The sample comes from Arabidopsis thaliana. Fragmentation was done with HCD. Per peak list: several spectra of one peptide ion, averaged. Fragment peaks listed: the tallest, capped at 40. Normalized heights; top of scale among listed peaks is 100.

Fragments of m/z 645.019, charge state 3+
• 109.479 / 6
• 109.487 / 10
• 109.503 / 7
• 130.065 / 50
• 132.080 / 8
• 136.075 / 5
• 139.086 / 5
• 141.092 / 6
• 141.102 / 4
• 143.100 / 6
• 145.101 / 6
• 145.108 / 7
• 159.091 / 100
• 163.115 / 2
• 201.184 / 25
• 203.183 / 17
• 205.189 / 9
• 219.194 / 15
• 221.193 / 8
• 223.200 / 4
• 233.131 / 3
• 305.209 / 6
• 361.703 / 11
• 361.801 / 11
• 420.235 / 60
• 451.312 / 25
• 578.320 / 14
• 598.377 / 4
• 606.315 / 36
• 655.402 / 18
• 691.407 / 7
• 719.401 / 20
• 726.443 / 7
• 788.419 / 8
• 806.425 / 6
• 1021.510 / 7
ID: [iTRAQ8plex]-DWLSTNWAGFK[iTRAQ8plex]
ID confidence: 99%
PTMs: an iTRAQ 8-plex tag on the N-terminus and an iTRAQ 8-plex tag on K11
Elemental formula: C77[13C]14H133N21[15N]2O23
Intensity explained: 59%
Bond coverage: 9 of 10
Stretches of unproven order: T5-N6
Peak identities: 159.091 [imm. W], 305.209 [cleaved tag], 420.235 [b1], 451.312 [y1], 578.320 [a2], 598.377 [y2], 606.315 [b2], 655.402 [y3], 691.407 [a3], 719.401 [b3], 726.443 [y4], 788.419 [b4-H2O], 806.425 [b4], 1021.510 [b6]